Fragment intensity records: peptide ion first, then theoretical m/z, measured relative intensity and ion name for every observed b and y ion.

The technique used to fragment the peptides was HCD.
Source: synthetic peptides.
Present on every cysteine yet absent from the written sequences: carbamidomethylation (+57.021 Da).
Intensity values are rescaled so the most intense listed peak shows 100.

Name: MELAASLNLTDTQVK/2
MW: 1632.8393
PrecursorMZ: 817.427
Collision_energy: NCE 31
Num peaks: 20
147.113 32 y1
246.181 6 y2
261.090 100 b2
374.174 52 b3
374.240 6 y3
445.212 15 b4
475.287 24 y4
516.249 4 b5
590.314 22 y5
603.281 7 b6
691.362 35 y6
716.365 4 b7
804.446 19 y7
918.489 48 y8
943.492 5 b9
1031.573 25 y9
1118.605 55 y10
1189.642 47 y11
1260.679 30 y12
1373.763 12 y13

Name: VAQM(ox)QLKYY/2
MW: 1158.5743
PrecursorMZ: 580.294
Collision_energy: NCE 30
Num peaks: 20
171.113 53 b2
182.081 61 y1
299.171 26 b3
345.145 100 y2
408.226 8 b7++
431.212 4 y6++
446.207 19 b4
473.239 60 y3
489.758 9 b8++
495.242 32 y7++
530.760 14 y8++
574.265 21 b5
586.324 19 y4
687.349 48 b6
714.382 15 y5
815.444 19 b7
861.417 37 y6
978.508 16 b8
989.476 19 y7
1060.513 26 y8

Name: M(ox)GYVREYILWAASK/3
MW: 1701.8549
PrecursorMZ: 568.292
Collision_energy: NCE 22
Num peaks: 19
205.064 8 b2
281.653 17 y5++
305.182 8 y3
338.195 25 y6++
368.127 17 b3
376.219 25 y4
458.205 42 b7++
514.747 50 b8++
562.298 100 y5
571.289 25 b9++
618.840 17 y10++
668.375 58 y11++
675.382 83 y6
749.906 33 y12++
778.417 75 y13++
788.466 17 y7
915.403 25 b7
1028.487 25 b8
1141.571 8 b9

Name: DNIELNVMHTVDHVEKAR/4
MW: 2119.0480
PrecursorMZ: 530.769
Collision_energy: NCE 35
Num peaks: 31
175.119 10 y1
230.077 100 b2
246.156 4 y2
301.685 7 y5++
343.161 8 b3
370.214 26 y6++
374.251 9 y3
397.879 8 y10+++
427.728 5 y7++
441.559 6 y11+++
472.204 1 b4
474.582 8 y12+++
477.262 3 y8++
503.294 24 y4
512.596 23 y13+++
527.786 17 y9++
550.291 46 y14+++
593.305 16 y15+++
596.315 36 y10++
602.362 11 y5
631.000 6 y16+++
661.835 31 y11++
711.370 14 y12++
739.421 7 y6
768.391 21 y13++
824.933 11 y14++
854.448 4 y7
889.454 5 y15++
953.516 3 y8
1054.564 5 y9
1191.623 1 y10

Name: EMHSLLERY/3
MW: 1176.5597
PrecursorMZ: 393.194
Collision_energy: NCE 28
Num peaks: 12
182.081 8 y1
290.658 4 y4++
338.182 17 y2
398.149 3 b3
459.246 5 y7++
467.225 100 y3
485.181 4 b4
524.766 2 y8++
580.309 26 y4
598.265 3 b5
693.393 2 y5
780.425 4 y6

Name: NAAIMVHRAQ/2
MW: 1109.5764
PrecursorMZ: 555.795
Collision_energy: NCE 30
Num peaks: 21
147.076 89 y1
186.087 61 b2
218.114 13 y2
257.124 97 b3
305.675 4 y5++
370.208 27 b4
371.195 14 y6++
374.215 14 y3
427.737 16 y7++
447.242 8 b8++
463.255 29 y8++
482.761 7 b9++
498.774 15 y9++
501.249 7 b5
511.274 49 y4
600.317 4 b6
610.342 46 y5
741.382 100 y6
854.466 58 y7
925.504 32 y8
964.515 22 b9

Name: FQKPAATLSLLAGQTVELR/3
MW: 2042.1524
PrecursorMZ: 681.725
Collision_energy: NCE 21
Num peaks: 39
175.119 8 y1
276.134 8 b2
288.203 9 y2
373.214 3 y6++
404.229 5 b3
417.246 16 y3
429.248 4 b8++
437.243 4 y8++
472.764 13 b9++
493.785 11 y9++
516.314 17 y4
529.306 23 b10++
550.327 3 y10++
585.848 33 b11++
593.843 3 y11++
617.362 19 y5
621.366 27 b12++
643.356 6 b6
649.877 5 b13++
650.385 4 y12++
713.906 7 b14++
744.404 4 b7
745.420 17 y6
764.430 8 b15++
802.442 100 y7
813.964 3 b16++
820.473 4 y16++
857.488 5 b8
873.479 65 y8
878.486 4 b17++
935.028 2 b18++
944.520 6 b9
986.563 20 y9
1057.604 11 b10
1099.647 1 y10
1170.688 3 b11
1186.679 2 y11
1241.725 1 b12
1298.747 2 b13

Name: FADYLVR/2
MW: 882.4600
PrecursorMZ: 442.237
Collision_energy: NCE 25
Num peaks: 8
175.119 7 y1
219.113 42 b2
274.187 8 y2
334.140 15 b3
387.271 15 y3
550.335 28 y4
665.362 100 y5
736.399 42 y6

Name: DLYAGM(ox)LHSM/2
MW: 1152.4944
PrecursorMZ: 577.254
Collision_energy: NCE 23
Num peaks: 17
150.058 2 y1
229.118 50 b2
237.090 3 y2
374.149 4 y3
392.182 39 b3
463.199 100 y8++
487.233 5 y4
502.729 1 b9++
519.741 3 y9++
520.240 14 b5
634.269 5 y5
667.276 2 b6
691.290 73 y6
762.327 98 y7
780.360 2 b7
917.419 2 b8
925.391 85 y8

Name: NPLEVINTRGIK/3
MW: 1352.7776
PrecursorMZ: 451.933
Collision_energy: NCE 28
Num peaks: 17
147.113 8 y1
212.103 6 b2
317.218 1 y3
325.187 6 b3
344.709 7 y6++
401.251 48 y7++
450.785 37 y8++
454.230 3 b4
515.306 100 y9++
553.298 2 b5
571.848 41 y10++
574.367 3 y5
620.375 18 y11++
688.410 11 y6
801.494 8 y7
900.562 3 y8
1029.605 2 y9

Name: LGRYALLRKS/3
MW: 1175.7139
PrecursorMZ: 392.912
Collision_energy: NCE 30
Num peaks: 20
106.050 2 y1
171.113 2 b2
234.145 2 y2
252.169 2 y4++
281.161 2 b5++
308.711 3 y5++
327.214 3 b3
390.246 8 y3
425.761 3 y7++
472.295 2 b8++
490.277 3 b4
503.330 29 y4
503.811 4 y8++
532.322 100 y9++
536.343 8 b9++
561.314 21 b5
616.414 11 y5
674.398 6 b6
687.451 2 y6
850.515 2 y7

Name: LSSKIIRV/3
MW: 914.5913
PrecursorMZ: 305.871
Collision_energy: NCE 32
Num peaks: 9
274.187 9 y2
314.729 6 y5++
358.245 5 y6++
387.271 49 y3
401.761 4 y7++
416.250 4 b4
500.355 100 y4
628.450 26 y5
715.482 5 y6

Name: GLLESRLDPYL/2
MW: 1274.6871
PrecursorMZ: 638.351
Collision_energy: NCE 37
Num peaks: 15
132.102 14 y1
171.113 16 b2
284.197 7 b3
295.165 14 y2
392.218 16 y3
413.239 2 b4
491.272 3 b9++
656.373 15 b6
769.457 6 b7
863.462 27 y7
884.484 100 b8
981.536 17 b9
992.505 36 y8
1105.589 26 y9
1144.600 9 b10

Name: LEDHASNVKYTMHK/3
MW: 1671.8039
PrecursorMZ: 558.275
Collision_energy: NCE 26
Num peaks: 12
147.113 25 y1
243.134 25 b2
516.260 12 y4
589.803 25 y10++
658.332 38 y11++
679.323 50 y5
715.846 100 y12++
763.856 50 b13++
767.332 12 b7
780.367 38 y13++
807.418 12 y6
866.400 50 b8